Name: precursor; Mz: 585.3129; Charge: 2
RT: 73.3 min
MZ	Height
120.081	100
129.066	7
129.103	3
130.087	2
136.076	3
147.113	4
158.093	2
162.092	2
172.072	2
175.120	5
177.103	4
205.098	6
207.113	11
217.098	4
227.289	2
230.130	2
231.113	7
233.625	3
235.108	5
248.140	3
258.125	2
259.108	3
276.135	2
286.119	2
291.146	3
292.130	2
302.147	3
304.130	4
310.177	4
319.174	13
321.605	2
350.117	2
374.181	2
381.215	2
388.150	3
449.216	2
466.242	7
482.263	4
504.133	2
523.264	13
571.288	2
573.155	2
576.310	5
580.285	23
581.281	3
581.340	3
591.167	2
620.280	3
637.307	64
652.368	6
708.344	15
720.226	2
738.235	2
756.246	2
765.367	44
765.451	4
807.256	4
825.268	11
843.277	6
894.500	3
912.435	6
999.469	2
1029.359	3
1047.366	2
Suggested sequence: QFELAVTAYK, 99%
Modifications: none
Calculated monoisotopic mass: 1168.6128 Da
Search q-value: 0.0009
Neutral mass: 1168.611 Da
Termini: one end was not made by the enzyme
Order not shown by the fragments: Q1-F2, A5-V6
Fragment annotation: imm F 120.081, y6 652.368, precursor-18(2+) 576.310, y2 310.177, y7 765.451, y1 147.113, y4 482.263, b2-17 259.108, imm Y 136.076, y8 894.500, a2 248.140, b3-17 388.150, y1-18 129.103, y3 381.215, b2-18 258.125, b2 276.135, b5-18 571.288, y1-17 130.087

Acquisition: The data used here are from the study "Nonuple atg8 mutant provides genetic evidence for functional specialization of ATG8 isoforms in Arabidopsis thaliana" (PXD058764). In terms of species, the sample is from Arabidopsis thaliana. Experimental condition: strain: Col-0; material: seedlings, 7-day-old; extract: streptavidin pull-down of biotinylated proteins, on-bead trypsin digest. Proteolysis was carried out with trypsin. Instrument: Orbitrap Exploris 480; fragmentation: HCD.